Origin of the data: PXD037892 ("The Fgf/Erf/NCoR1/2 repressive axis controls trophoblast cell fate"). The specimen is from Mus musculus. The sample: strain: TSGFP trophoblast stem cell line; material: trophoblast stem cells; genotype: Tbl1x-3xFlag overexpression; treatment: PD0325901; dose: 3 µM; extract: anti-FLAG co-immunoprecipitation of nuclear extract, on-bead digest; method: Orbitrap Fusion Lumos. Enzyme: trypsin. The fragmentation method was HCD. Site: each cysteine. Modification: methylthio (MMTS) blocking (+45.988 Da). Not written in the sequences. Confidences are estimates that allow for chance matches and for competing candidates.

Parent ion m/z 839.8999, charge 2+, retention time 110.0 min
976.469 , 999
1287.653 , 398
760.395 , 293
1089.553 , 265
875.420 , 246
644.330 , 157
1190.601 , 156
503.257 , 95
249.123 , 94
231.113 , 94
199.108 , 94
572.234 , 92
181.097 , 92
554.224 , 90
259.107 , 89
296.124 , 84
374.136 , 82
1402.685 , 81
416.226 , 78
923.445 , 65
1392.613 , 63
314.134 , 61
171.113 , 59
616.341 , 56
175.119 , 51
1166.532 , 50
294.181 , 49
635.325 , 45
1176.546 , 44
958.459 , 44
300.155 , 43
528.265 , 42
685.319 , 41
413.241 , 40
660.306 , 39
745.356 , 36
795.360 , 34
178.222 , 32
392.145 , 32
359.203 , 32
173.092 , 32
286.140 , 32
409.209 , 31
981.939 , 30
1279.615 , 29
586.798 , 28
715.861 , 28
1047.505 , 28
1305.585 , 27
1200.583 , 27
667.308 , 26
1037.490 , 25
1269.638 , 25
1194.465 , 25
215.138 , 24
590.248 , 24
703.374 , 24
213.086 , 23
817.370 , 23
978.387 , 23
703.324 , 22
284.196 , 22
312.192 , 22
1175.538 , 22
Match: EFDPTITDGSLSGPSR - confident, 99%
Modifications: none | Chemical formula: C71H111N19O28 | Monoisotopic mass: 1677.7846 Da | Error: +0.4 ppm | Share of listed intensity explained: 81% | Bonds covered: 13 of 15 | From protein: Caldesmon 1 (Cald1, E9QA15) | Order not shown by the fragments: E1-F2, P14-S15
Assigned peaks: 171.113 -> int PT-CO | 175.119 -> y1 | 181.097 -> int PT-H2O | 199.108 -> int PT | 213.086 -> int DP | 215.138 -> int TI | 249.123 -> a2 | 259.107 -> b2-H2O | 294.181 -> int PTI-H2O | 296.124 -> int DPT-H2O | 312.192 -> int PTI | 314.134 -> int DPT | 359.203 -> y3 | 374.136 -> b3-H2O | 392.145 -> b3 | 413.241 -> int PTIT | 416.226 -> y4 | 503.257 -> y5 | 528.265 -> int PTITD | 572.234 -> b5-H2O | 586.798 -> y12-H2O^2+ | 590.248 -> b5 | 616.341 -> y6 | 635.325 -> y13-H2O^2+ | 644.330 -> y13^2+ | 685.319 -> b6-H2O | 703.324 -> b6 | 703.374 -> y7 | 760.395 -> y8 | 875.420 -> y9 | 958.459 -> y10-H2O | 976.469 -> y10 | 1089.553 -> y11 | 1176.546 -> b11 | 1190.601 -> y12 | 1269.638 -> y13-H2O | 1287.653 -> y13 | 1402.685 -> y14